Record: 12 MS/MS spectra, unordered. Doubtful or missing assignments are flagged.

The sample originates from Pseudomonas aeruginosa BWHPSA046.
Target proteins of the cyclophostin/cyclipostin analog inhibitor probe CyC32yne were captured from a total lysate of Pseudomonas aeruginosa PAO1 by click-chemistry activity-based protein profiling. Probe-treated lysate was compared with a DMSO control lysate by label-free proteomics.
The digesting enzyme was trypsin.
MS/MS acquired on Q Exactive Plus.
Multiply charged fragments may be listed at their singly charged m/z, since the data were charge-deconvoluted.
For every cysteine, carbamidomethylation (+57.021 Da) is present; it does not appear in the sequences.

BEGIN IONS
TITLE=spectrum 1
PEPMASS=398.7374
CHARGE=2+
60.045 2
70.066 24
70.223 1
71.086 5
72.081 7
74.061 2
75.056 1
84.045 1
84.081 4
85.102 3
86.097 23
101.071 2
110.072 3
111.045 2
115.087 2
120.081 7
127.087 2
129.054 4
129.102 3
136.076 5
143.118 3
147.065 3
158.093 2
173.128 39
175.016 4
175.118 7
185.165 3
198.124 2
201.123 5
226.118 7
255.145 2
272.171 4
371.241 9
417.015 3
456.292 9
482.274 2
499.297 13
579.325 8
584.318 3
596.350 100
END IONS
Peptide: SIPQVPR, probability 90%
Labelled peaks: 60.045 a1, 70.066 immonium P, 72.081 immonium V, 84.045 immonium Q-NH3, 86.097 immonium L/I, 101.071 immonium Q, 158.093 y1-NH3, 173.128 a2, 175.118 y1, 198.124 int(PQ-CO), 201.123 b2, 226.118 int(PQ), 255.145 y2-NH3, 272.171 y2, 371.241 y3, 482.274 y4-NH3, 499.297 y4, 579.325 y5-NH3, 596.350 y5

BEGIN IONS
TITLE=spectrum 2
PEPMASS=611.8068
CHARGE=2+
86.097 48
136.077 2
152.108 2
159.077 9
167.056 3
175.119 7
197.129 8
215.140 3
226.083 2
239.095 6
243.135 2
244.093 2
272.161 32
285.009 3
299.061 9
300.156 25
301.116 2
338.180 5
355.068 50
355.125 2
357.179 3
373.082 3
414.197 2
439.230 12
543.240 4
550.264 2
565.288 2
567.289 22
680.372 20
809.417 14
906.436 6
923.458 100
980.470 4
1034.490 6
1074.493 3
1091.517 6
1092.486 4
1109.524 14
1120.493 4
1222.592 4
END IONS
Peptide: LDGQVVGDTYR, probability 85% or anything else, probability 15%
Labelled peaks: 86.097 immonium L/I, 136.077 immonium Y, 175.119 y1, 301.116 int(DGQ), 338.180 y2, 414.197 b4, 439.230 y3, 809.417 y7, 1091.517 y10-H2O, 1092.486 y10-NH3, 1109.524 y10

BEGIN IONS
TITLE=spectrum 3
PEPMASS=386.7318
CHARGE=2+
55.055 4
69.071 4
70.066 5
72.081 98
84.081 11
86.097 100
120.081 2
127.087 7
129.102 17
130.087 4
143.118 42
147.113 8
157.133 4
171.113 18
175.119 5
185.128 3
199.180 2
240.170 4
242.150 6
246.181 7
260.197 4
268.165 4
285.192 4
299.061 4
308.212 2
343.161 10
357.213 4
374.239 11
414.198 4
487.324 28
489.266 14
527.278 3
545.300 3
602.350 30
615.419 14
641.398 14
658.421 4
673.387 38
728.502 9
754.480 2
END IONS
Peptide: VAIDNLK, probability 95%
Labelled peaks: 72.081 immonium V, 84.081 immonium K-NH3, 86.097 immonium L/I, 129.102 y1-H2O, 130.087 y1-NH3, 143.118 a2, 147.113 y1, 157.133 int(AI-CO), 171.113 b2, 185.128 int(AI), 260.197 y2, 343.161 int(IDN), 357.213 y3-NH3, 374.239 y3, 414.198 int(AIDN), 489.266 y4, 602.350 y5, 673.387 y6

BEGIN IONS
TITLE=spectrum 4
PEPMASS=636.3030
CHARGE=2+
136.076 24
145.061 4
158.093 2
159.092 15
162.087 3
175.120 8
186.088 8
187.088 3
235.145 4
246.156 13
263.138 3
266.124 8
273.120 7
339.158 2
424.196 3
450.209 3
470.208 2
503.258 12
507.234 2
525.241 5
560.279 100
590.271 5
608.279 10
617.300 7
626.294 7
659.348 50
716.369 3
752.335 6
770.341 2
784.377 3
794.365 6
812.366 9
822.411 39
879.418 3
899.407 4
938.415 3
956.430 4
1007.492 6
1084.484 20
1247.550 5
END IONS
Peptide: not identified

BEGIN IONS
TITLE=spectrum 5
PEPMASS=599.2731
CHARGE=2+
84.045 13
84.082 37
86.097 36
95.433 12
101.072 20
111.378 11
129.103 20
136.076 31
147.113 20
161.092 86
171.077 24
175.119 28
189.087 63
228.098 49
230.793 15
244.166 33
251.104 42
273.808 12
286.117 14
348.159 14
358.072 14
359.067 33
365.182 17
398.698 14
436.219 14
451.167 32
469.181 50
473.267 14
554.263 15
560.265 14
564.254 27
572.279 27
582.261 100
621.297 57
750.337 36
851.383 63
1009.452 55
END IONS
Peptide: none found

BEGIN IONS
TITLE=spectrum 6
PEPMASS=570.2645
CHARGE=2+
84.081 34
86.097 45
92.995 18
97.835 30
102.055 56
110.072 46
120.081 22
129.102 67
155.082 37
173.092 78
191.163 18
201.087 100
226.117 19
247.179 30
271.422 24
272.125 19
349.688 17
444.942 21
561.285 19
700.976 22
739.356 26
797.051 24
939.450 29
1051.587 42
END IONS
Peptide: not identified

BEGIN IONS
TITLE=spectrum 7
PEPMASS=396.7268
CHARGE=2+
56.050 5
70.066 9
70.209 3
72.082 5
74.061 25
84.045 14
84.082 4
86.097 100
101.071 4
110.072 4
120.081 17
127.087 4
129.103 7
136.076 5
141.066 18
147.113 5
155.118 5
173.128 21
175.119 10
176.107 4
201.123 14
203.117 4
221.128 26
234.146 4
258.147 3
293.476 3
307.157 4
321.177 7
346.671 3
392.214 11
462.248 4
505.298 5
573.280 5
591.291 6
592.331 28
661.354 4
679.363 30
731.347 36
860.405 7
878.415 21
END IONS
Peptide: LSSLASSK, probability 99%
Labelled peaks: 84.082 immonium K-NH3, 86.097 immonium L/I, 129.103 y1-H2O, 147.113 y1, 173.128 a2, 201.123 b2, 234.146 y2, 321.177 y3, 392.214 y4, 505.298 y5, 592.331 y6, 661.354 y7-H2O, 679.363 y7

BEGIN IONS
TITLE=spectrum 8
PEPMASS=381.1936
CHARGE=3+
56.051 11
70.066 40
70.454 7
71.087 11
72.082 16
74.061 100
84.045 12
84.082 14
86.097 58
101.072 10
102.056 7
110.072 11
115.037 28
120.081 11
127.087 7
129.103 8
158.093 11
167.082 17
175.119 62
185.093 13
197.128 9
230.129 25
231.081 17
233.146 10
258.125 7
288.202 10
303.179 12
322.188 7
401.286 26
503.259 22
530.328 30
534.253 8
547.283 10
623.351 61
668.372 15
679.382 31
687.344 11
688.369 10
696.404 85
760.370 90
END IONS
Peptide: unidentified

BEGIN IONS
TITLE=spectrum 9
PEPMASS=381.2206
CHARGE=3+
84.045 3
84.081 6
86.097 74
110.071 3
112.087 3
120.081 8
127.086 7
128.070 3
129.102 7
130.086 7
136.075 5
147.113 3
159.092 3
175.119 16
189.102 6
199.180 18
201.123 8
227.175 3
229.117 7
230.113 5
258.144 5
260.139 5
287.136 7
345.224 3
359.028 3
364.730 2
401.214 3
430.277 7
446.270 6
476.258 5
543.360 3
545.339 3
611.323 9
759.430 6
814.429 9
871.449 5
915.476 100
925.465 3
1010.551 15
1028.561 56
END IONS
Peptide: LLTWARPER, probability 80% or anything else, probability 20%
Labelled peaks: 84.045 immonium E-H2O, 86.097 immonium L/I, 112.087 immonium R-NH3, 159.092 immonium W, 175.119 y1, 199.180 a2, 227.175 b2, 287.136 y2-NH3, 401.214 y3, 611.323 y5-NH3, 814.429 y6, 915.476 y7, 1010.551 y8-H2O, 1028.561 y8

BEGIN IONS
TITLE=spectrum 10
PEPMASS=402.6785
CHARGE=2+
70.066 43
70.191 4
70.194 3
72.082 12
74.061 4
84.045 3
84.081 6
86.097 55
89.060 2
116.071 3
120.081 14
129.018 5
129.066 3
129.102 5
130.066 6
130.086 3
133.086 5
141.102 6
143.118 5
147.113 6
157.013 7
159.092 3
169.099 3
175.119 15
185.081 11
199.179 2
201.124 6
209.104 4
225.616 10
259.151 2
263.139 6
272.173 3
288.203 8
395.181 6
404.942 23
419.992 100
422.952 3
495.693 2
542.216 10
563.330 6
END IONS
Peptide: unidentified

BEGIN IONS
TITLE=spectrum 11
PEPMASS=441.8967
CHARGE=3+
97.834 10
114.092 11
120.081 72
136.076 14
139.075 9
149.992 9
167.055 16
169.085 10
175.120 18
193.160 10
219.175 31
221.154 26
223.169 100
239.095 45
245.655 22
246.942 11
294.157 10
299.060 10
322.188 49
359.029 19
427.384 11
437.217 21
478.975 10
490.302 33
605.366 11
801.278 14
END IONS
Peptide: unassigned

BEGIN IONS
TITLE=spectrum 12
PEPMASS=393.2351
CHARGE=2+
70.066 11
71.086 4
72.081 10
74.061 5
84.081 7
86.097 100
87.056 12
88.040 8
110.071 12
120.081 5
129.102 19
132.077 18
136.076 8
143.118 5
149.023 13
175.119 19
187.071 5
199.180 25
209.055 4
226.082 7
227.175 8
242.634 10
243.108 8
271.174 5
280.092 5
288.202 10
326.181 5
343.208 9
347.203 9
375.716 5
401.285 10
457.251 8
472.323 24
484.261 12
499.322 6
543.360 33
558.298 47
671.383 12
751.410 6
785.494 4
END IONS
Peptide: NQAAILR, probability 85% or anything else, probability 15%
Labelled peaks: 86.097 immonium L/I, 87.056 a1, 175.119 y1, 199.180 int(IL-CO), 226.082 b2-NH3, 227.175 int(IL), 243.108 b2, 271.174 y2-NH3, 288.202 y2, 401.285 y3, 472.323 y4, 543.360 y5